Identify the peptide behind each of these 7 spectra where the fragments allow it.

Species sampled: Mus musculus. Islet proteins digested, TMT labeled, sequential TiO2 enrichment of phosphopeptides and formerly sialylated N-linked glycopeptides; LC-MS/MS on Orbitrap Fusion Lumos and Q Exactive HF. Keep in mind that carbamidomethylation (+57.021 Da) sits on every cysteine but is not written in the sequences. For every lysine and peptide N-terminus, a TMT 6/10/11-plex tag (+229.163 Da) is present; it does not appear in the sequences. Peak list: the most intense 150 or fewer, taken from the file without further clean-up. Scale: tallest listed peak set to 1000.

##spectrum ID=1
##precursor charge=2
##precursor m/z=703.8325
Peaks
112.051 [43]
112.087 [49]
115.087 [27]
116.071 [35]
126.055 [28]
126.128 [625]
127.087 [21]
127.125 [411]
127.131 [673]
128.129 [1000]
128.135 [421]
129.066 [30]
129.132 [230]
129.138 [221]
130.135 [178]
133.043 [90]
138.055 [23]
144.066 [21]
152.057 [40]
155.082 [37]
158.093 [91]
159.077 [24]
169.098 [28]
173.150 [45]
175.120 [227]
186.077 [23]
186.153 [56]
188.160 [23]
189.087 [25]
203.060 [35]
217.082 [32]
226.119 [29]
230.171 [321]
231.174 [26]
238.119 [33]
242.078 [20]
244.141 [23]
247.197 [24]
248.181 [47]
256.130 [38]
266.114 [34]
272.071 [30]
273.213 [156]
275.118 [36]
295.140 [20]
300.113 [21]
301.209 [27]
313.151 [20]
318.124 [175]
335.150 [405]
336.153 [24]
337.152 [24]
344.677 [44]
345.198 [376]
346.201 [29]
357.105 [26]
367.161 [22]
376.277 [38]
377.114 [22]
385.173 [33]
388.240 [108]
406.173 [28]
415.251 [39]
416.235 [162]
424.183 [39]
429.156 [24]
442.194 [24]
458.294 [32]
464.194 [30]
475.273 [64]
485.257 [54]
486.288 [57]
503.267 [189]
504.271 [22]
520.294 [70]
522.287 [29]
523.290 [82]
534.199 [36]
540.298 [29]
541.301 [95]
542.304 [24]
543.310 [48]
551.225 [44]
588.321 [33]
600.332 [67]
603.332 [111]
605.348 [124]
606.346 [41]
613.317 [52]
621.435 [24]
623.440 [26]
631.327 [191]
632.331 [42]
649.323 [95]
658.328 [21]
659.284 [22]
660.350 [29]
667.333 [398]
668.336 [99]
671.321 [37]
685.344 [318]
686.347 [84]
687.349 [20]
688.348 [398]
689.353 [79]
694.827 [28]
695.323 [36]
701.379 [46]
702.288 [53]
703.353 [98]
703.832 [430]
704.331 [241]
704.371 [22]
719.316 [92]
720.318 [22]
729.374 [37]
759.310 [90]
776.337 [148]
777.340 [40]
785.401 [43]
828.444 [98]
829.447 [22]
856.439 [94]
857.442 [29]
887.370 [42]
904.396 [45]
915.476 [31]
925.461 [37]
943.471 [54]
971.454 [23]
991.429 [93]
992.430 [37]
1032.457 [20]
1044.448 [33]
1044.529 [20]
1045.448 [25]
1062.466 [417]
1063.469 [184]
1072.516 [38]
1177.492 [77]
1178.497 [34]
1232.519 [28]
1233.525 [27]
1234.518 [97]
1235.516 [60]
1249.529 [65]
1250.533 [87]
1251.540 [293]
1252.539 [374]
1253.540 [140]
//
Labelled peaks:
175.120 → y1 +R
335.150 → y2 +C
464.194 → y3 +E
551.225 → y4 +S
719.316 → y6 +PA
776.337 → y7 +G
904.396 → y8 +Q
991.429 → y9 +S
1062.466 → y10 +A
345.198 → b1 +N[Deamidated]
416.235 → b2 +A
503.267 → b3 +S
631.327 → b4 +Q
688.348 → b5 +G
785.401 → b6 +P
856.439 → b7 +A
943.471 → b8 +S
1072.516 → b9 +E
158.093 → y1-NH3
318.124 → y2-NH3
534.199 → y4-NH3
759.310 → y7-NH3
887.370 → y8-NH3
1044.448 → y10-H2O
485.257 → b3-H2O
613.317 → b4-H2O
671.321 → b5-NH3
925.461 → b8-H2O
388.240 → a2
475.273 → a3
603.332 → a4
660.350 → a5
828.444 → a7
915.476 → a8
1044.529 → a9
694.827 → precursor-H2O++
695.323 → precursor-NH3++
703.832 → precursor++
127.087 → internal GP-CO
155.082 → internal GP
159.077 → internal AS
169.098 → internal PA
189.087 → internal SE-CO
217.082 → internal SE
226.119 → internal GPA
238.119 → internal PAS-H2O
256.130 → internal PAS
313.151 → internal GPAS
377.114 → internal SEC
385.173 → internal PASE
112.087 → Imm-R-NH3
133.043 → Imm-C(cam)
230.171 → tag ion
126.128 → reporter
127.125 → reporter
127.131 → reporter
128.129 → reporter
128.135 → reporter
129.132 → reporter
129.138 → reporter
130.135 → reporter
231.174 → tag ion isotope
336.153 → y2 isotope
346.201 → b1 isotope
504.271 → b3 isotope
632.331 → b4 isotope
689.353 → b5 isotope
704.331 → precursor++ isotope
720.318 → y6 isotope
777.340 → y7 isotope
829.447 → a7 isotope
857.442 → b7 isotope
992.430 → y9 isotope
1045.448 → y10-H2O isotope
1063.469 → y10 isotope
Sequence: N[Deamidated]ASQGPASECR, very high, 99%
Bond coverage: 10 of 10 | Precursor neutral mass: 1405.650 Da

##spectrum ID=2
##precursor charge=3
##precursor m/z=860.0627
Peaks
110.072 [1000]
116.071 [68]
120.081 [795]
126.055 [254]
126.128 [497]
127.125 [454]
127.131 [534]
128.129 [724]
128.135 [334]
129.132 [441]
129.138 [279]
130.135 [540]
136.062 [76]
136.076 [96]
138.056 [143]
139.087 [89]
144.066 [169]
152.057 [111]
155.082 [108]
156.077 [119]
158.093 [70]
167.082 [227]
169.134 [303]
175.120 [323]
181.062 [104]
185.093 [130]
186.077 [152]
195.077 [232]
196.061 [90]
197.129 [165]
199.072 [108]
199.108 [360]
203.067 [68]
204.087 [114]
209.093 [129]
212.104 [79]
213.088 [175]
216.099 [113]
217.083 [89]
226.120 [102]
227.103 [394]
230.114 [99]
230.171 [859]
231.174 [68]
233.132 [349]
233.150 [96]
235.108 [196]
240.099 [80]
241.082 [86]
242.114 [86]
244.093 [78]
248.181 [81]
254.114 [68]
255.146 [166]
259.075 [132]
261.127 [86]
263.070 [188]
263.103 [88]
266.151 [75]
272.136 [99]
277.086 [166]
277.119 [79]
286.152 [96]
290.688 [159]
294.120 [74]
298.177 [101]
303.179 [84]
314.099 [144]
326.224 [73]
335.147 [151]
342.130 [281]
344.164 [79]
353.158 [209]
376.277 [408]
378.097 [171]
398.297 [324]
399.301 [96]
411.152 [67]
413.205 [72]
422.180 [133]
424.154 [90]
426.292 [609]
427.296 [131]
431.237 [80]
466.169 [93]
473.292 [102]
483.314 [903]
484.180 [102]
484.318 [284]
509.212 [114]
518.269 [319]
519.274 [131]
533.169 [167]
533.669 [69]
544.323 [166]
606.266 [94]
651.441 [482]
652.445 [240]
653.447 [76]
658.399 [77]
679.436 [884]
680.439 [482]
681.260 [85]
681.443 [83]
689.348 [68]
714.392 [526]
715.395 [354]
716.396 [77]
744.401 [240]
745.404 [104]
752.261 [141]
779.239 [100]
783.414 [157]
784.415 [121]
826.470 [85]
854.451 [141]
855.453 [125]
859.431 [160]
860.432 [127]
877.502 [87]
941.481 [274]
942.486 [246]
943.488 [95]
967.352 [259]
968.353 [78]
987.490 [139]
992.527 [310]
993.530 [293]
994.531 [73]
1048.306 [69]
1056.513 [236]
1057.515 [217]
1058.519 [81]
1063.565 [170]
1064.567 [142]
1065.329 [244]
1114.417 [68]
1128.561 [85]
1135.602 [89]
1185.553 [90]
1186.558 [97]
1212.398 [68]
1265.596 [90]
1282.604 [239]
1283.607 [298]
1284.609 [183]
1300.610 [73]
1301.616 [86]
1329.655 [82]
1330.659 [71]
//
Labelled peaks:
175.120 → y1 +R
303.179 → y2 +Q
431.237 → y3 +Q
518.269 → y4 +S
714.392 → y6 +PV
426.292 → b2 +PV
483.314 → b3 +G
679.436 → b5 +PV
826.470 → b6 +M[Oxidation]
158.093 → y1-NH3
286.152 → y2-NH3
783.414 → y7-H3PO4
854.451 → y8-H3PO4
1185.553 → y11-H3PO4
1282.604 → y12-H3PO4
877.502 → b7-CH4SO
992.527 → b8-CH4SO
1063.565 → b9-CH4SO
398.297 → a2
651.441 → a5
342.130 → internal PED
344.164 → internal PVM[Oxidation]
378.097 → internal M[Oxidation]DD
230.171 → tag ion
126.128 → reporter
127.125 → reporter
127.131 → reporter
128.129 → reporter
128.135 → reporter
129.132 → reporter
129.138 → reporter
130.135 → reporter
231.174 → tag ion isotope
399.301 → a2 isotope
427.296 → b2 isotope
484.318 → b3 isotope
519.274 → y4 isotope
652.445 → a5 isotope
653.447 → a5 2nd isotope
680.439 → b5 isotope
681.443 → b5 2nd isotope
715.395 → y6 isotope
716.396 → y6 2nd isotope
784.415 → y7-H3PO4 isotope
855.453 → y8-H3PO4 isotope
993.530 → b8-CH4SO isotope
994.531 → b8-CH4SO 2nd isotope
1064.567 → b9-CH4SO isotope
1186.558 → y11-H3PO4 isotope
1283.607 → y12-H3PO4 isotope
1284.609 → y12-H3PO4 2nd isotope
Sequence: PVGPVM[Oxidation]DDAAPEDSAS[Phospho]PVSQQR, high, 95%
Bond coverage: 9 of 21 | Precursor neutral mass: 2577.166 Da

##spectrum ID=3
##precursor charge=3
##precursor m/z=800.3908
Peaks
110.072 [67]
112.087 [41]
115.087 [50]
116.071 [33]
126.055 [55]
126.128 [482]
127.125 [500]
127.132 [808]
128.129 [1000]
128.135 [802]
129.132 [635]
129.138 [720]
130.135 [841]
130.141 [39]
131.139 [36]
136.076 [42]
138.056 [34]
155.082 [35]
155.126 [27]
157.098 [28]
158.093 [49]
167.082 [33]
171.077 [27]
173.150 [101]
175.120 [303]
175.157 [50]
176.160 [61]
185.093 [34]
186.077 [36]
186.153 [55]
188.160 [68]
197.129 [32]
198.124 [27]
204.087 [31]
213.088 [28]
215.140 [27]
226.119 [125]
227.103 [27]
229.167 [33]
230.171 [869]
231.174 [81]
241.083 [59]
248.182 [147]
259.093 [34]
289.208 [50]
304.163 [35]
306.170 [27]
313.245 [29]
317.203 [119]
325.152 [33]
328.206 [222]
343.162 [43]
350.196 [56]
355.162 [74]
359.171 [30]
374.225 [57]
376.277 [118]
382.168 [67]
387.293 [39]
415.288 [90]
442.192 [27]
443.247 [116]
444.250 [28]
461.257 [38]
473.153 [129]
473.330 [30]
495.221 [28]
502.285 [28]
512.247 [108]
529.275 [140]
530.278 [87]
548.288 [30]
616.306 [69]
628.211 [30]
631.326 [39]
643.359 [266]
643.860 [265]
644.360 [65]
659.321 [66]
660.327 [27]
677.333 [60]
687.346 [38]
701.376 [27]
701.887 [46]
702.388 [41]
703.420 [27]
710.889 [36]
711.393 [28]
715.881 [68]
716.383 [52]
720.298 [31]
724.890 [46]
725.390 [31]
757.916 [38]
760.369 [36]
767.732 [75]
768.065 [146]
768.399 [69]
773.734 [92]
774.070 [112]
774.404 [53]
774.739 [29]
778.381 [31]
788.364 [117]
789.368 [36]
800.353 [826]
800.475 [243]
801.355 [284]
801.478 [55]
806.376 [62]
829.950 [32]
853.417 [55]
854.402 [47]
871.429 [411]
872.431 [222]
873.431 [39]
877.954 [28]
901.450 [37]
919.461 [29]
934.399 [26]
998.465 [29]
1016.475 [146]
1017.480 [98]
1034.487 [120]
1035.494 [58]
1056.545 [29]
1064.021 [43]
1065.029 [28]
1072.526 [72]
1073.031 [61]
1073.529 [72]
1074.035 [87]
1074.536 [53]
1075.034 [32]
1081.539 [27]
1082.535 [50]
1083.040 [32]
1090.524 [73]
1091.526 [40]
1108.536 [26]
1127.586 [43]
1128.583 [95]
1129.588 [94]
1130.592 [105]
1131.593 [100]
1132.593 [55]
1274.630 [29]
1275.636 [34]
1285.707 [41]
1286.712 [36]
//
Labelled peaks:
175.120 → y1 +R
304.163 → y2 +E
529.275 → y4 +PQ
616.306 → y5 +S
687.346 → y6 +A
871.429 → y8 +PS
1285.707 → y10 +GK
643.359 → y10++
317.203 → b1 +S
374.225 → b2 +G
461.257 → b3 +S
158.093 → y1-NH3
512.247 → y4-NH3
853.417 → y8-H2O
854.402 → y8-NH3
443.247 → b3-H2O
659.321 → b5-H3PO4
788.364 → b6-H3PO4
901.450 → b7-H3PO4
1016.475 → b8-H3PO4
715.881 → b10-H3PO4++
289.208 → a1
767.732 → precursor-H3PO4+++
343.162 → internal PSAS
355.162 → internal PQE
442.192 → internal SPQE
112.087 → Imm-R-NH3
230.171 → tag ion
126.128 → reporter
127.125 → reporter
127.132 → reporter
128.129 → reporter
128.135 → reporter
129.132 → reporter
129.138 → reporter
130.135 → reporter
130.141 → reporter
131.139 → reporter
231.174 → tag ion isotope
444.250 → b3-H2O isotope
530.278 → y4 isotope
643.860 → y10++ isotope
644.360 → y10++ 2nd isotope
660.327 → b5-H3PO4 isotope
716.383 → b10-H3PO4++ isotope
768.065 → precursor-H3PO4+++ isotope
768.399 → precursor-H3PO4+++ 2nd isotope
789.368 → b6-H3PO4 isotope
872.431 → y8 isotope
873.431 → y8 2nd isotope
1017.480 → b8-H3PO4 isotope
1286.712 → y10 isotope
Sequence: SGSS[Phospho]Q[Deamidated]ELDGKPSASPQER, moderate, 80% / SGS[Phospho]SQ[Deamidated]ELDGKPSASPQER, very low, 15%
Precursor neutral mass: 2398.151 Da

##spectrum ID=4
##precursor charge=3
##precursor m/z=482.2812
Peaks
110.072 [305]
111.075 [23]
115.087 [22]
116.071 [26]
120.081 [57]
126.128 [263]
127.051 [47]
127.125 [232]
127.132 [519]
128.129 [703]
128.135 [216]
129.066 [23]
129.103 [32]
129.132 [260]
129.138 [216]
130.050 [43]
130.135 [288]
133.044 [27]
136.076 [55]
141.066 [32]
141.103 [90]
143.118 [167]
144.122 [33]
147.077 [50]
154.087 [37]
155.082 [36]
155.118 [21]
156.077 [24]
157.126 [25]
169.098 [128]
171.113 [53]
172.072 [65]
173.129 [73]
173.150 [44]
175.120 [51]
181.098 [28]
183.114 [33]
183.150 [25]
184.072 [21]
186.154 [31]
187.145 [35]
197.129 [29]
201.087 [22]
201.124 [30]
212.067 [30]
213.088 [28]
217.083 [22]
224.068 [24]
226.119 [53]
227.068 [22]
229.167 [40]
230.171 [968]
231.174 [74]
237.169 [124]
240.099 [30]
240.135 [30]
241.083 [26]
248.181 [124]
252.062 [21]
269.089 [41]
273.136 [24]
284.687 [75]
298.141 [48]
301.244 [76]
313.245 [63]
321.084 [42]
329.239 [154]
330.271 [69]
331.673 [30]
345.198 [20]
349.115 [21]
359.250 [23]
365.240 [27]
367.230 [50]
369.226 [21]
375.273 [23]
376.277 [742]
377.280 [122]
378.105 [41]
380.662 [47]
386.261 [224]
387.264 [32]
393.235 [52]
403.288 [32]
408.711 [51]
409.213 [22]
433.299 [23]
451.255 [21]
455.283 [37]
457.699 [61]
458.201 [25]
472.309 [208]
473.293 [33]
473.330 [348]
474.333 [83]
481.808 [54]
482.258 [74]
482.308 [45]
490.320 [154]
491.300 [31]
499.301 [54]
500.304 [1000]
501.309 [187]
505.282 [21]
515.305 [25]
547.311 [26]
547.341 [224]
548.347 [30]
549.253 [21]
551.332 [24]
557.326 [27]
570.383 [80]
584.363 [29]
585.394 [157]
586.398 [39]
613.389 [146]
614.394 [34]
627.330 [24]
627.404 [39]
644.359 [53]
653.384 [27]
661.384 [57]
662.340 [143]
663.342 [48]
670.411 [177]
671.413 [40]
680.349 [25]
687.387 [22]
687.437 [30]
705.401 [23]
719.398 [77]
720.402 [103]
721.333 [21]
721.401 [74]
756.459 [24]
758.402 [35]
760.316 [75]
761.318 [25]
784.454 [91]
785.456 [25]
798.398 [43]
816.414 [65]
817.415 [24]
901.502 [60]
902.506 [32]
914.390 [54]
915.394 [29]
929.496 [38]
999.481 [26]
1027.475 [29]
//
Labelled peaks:
376.277 → y1 +K
433.299 → y2 +G
386.261 → b1 +R
500.304 → b2 +N
613.389 → b3 +L
359.250 → y1-NH3
472.309 → a2
585.394 → a3
110.072 → Imm-H
120.081 → Imm-F
230.171 → tag ion
126.128 → reporter
127.125 → reporter
127.132 → reporter
128.129 → reporter
128.135 → reporter
129.132 → reporter
129.138 → reporter
130.135 → reporter
111.075 → Imm-H isotope
231.174 → tag ion isotope
377.280 → y1 isotope
387.264 → b1 isotope
501.309 → b2 isotope
586.398 → a3 isotope
614.394 → b3 isotope
Sequence: RNLFN[Deamidated]HGK, very low, 35% / RNLFNHGK at M+1, very low, 5% / something unlisted, low, 60%
Precursor neutral mass: 1443.822 Da

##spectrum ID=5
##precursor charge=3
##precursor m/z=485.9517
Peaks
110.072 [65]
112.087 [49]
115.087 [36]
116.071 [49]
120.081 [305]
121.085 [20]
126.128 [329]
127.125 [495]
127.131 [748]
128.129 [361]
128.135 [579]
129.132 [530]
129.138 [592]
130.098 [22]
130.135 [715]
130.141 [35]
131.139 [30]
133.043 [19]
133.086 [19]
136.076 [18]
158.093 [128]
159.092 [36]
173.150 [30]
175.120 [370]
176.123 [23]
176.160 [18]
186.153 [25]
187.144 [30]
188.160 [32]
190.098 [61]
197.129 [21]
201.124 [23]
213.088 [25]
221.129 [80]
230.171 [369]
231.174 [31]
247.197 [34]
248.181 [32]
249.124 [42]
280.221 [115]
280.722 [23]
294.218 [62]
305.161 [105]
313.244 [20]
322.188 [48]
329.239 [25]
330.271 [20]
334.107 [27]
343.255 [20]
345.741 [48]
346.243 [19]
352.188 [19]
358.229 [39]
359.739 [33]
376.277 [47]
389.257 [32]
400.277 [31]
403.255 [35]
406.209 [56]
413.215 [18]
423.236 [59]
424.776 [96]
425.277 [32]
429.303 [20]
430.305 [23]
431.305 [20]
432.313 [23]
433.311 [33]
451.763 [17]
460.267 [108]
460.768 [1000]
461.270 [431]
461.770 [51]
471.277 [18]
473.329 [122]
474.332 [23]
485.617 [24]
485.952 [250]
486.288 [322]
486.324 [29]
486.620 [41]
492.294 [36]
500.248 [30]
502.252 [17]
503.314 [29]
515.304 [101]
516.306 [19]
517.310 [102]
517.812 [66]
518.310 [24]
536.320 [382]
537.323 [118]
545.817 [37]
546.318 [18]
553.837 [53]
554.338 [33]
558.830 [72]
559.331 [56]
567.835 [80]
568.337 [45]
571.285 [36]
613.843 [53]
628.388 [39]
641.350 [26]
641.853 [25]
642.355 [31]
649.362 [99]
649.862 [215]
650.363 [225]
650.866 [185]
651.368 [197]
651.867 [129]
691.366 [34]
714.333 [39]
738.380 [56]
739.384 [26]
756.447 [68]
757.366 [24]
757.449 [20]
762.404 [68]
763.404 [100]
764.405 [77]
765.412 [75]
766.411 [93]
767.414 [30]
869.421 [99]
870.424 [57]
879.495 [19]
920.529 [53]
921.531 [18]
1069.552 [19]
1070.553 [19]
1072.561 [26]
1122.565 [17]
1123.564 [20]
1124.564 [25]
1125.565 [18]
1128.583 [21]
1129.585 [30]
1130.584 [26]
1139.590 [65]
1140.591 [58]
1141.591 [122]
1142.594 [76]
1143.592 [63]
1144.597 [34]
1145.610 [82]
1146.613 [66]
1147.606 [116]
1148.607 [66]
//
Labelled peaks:
175.120 → y1 +R
322.188 → y2 +F
423.236 → y3 +T
536.320 → y4 +I
738.380 → y6 +SN[Deamidated]
869.421 → y7 +M
294.218 → b1++ +K
359.739 → b2++ +M
403.255 → b3++ +S
920.529 → b4 +N[Deamidated]
460.768 → b4++
517.310 → b5++ +I
567.835 → b6++ +T
158.093 → y1-NH3
305.161 → y2-NH3
406.209 → y3-NH3
518.310 → y4-H2O
451.763 → b4-H2O++
558.830 → b6-H2O++
485.952 → precursor+++
221.129 → internal TF-CO
249.124 → internal TF
334.107 → internal MSN[Deamidated]
112.087 → Imm-R-NH3
120.081 → Imm-F
230.171 → tag ion
126.128 → reporter
127.125 → reporter
127.131 → reporter
128.129 → reporter
128.135 → reporter
129.132 → reporter
129.138 → reporter
130.135 → reporter
130.141 → reporter
131.139 → reporter
121.085 → Imm-F isotope
176.123 → y1 isotope
231.174 → tag ion isotope
461.270 → b4++ isotope
461.770 → b4++ 2nd isotope
486.288 → precursor+++ isotope
486.620 → precursor+++ 2nd isotope
517.812 → b5++ isotope
537.323 → y4 isotope
559.331 → b6-H2O++ isotope
568.337 → b6++ isotope
739.384 → y6 isotope
870.424 → y7 isotope
921.531 → b4 isotope
Sequence: KMSN[Deamidated]ITFR, very high, 99%
Bond coverage: 7 of 7 | Precursor neutral mass: 1454.833 Da

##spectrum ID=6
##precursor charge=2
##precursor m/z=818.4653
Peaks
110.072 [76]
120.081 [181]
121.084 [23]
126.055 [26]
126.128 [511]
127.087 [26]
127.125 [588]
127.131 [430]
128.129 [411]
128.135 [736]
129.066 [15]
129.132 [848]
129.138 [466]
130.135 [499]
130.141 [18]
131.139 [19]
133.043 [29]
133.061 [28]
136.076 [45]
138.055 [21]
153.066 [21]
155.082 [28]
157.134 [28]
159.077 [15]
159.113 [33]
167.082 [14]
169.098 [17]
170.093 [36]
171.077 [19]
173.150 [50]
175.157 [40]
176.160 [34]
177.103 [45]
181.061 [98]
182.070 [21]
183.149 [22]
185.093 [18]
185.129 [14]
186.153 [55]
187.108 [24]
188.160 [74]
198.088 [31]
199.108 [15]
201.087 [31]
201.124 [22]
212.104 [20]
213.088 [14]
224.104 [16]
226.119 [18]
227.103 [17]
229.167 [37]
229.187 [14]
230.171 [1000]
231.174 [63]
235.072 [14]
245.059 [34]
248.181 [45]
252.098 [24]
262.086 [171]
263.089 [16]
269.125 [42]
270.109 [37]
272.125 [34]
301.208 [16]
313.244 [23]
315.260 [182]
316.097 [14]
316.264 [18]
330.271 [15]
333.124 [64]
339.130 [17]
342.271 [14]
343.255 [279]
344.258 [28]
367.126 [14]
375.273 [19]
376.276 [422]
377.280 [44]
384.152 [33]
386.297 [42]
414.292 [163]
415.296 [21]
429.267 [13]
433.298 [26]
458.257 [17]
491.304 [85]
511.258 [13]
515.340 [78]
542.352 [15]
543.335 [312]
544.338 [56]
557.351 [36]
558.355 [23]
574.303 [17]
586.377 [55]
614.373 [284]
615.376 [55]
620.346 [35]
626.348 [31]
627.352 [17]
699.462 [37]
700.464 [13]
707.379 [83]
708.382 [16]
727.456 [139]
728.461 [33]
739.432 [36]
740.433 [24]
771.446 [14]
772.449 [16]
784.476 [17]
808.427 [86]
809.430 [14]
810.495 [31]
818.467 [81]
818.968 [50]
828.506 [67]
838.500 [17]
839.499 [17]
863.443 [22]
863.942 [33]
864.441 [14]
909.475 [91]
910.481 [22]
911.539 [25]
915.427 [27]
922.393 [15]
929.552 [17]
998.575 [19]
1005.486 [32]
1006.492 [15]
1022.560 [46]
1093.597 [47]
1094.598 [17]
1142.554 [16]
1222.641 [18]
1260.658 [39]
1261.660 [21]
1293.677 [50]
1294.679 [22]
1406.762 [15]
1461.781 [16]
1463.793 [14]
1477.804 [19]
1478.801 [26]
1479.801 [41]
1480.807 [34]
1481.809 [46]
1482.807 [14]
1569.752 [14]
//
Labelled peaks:
376.276 → y1 +K
620.346 → y3 +DE
707.379 → y4 +S
808.427 → y5 +T
909.475 → y6 +T
1293.677 → y9 +RIN[Deamidated]
343.255 → b1 +I
1260.658 → b9
998.575 → b7-H2O
315.260 → a1
818.467 → precursor++
230.171 → tag ion
126.128 → reporter
127.125 → reporter
127.131 → reporter
128.129 → reporter
128.135 → reporter
129.132 → reporter
129.138 → reporter
130.135 → reporter
130.141 → reporter
131.139 → reporter
231.174 → tag ion isotope
316.264 → a1 isotope
344.258 → b1 isotope
377.280 → y1 isotope
708.382 → y4 isotope
809.430 → y5 isotope
818.968 → precursor++ isotope
910.481 → y6 isotope
1261.660 → b9 isotope
1294.679 → y9 isotope
Sequence: IRIN[Deamidated]TTSDEK, moderate, 80% / IRIN[Deamidated]TTSEDK, very low, 10%
Precursor neutral mass: 1634.916 Da

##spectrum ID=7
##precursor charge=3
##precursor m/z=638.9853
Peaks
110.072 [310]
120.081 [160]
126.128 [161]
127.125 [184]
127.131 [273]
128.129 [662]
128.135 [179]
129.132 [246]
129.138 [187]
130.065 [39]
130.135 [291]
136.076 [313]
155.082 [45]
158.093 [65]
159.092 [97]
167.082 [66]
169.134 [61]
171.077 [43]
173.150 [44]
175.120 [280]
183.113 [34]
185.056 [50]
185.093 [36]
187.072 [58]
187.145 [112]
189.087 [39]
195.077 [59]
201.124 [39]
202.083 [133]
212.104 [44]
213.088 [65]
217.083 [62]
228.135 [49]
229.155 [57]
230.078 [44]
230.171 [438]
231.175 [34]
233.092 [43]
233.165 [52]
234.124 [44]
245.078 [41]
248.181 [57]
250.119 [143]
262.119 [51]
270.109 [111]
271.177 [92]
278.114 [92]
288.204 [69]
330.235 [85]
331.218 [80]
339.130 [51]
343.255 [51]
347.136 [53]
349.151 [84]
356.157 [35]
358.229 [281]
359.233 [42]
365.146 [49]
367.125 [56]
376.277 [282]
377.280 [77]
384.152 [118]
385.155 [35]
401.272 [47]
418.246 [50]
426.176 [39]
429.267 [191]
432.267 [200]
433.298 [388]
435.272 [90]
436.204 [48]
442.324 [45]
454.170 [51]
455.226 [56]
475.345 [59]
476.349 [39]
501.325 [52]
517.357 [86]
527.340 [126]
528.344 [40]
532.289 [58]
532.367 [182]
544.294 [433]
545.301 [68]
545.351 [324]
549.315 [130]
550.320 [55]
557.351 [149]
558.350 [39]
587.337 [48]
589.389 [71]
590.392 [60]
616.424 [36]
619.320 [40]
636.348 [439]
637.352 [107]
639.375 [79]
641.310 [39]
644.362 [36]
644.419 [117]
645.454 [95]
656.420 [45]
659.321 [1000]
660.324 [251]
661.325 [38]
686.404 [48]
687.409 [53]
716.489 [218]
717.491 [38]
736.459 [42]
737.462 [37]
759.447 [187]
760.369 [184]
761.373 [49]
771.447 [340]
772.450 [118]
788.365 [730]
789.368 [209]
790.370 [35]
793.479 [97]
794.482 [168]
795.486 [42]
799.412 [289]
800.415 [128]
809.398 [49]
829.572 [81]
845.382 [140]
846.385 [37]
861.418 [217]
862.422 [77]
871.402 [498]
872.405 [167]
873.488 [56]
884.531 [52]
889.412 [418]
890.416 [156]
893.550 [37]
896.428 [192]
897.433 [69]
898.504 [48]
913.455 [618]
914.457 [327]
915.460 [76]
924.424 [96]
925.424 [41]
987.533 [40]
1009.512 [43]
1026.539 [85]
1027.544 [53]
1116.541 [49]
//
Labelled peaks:
175.120 → y1 +R
288.204 → y2 +L
435.272 → y3 +F
549.315 → y4 +N
636.348 → y5 +S
799.412 → y6 +Y
913.455 → y7 +N
1026.539 → y8 +I
358.229 → b1 +Q
429.267 → b2 +A
544.294 → b3 +D
659.321 → b4 +N[Deamidated]
788.365 → b5 +E
889.412 → b6 +T
1116.541 → b8 +IN
158.093 → y1-NH3
271.177 → y2-NH3
418.246 → y3-NH3
532.289 → y4-NH3
619.320 → y5-NH3
896.428 → y7-NH3
1009.512 → y8-NH3
641.310 → b4-H2O
871.402 → b6-H2O
330.235 → a1
401.272 → a2
760.369 → a5
861.418 → a6
187.072 → internal AD
202.083 → internal SN
217.083 → internal N[Deamidated]E-CO
228.135 → internal IN
234.124 → internal NF-CO
245.078 → internal N[Deamidated]E
250.119 → internal NY-CO
262.119 → internal NF
278.114 → internal NY
347.136 → internal NYS-H2O
349.151 → internal SNF
365.146 → internal NYS
120.081 → Imm-F
136.076 → Imm-Y
230.171 → tag ion
126.128 → reporter
127.125 → reporter
127.131 → reporter
128.129 → reporter
128.135 → reporter
129.132 → reporter
129.138 → reporter
130.135 → reporter
231.175 → tag ion isotope
359.233 → b1 isotope
545.301 → b3 isotope
550.320 → y4 isotope
637.352 → y5 isotope
660.324 → b4 isotope
661.325 → b4 2nd isotope
761.373 → a5 isotope
789.368 → b5 isotope
790.370 → b5 2nd isotope
800.415 → y6 isotope
862.422 → a6 isotope
872.405 → b6-H2O isotope
890.416 → b6 isotope
897.433 → y7-NH3 isotope
914.457 → y7 isotope
915.460 → y7 2nd isotope
1027.544 → y8 isotope
Sequence: QADN[Deamidated]ETINYSNFLR, very high, 99%
Bond coverage: 13 of 13 | Precursor neutral mass: 1913.934 Da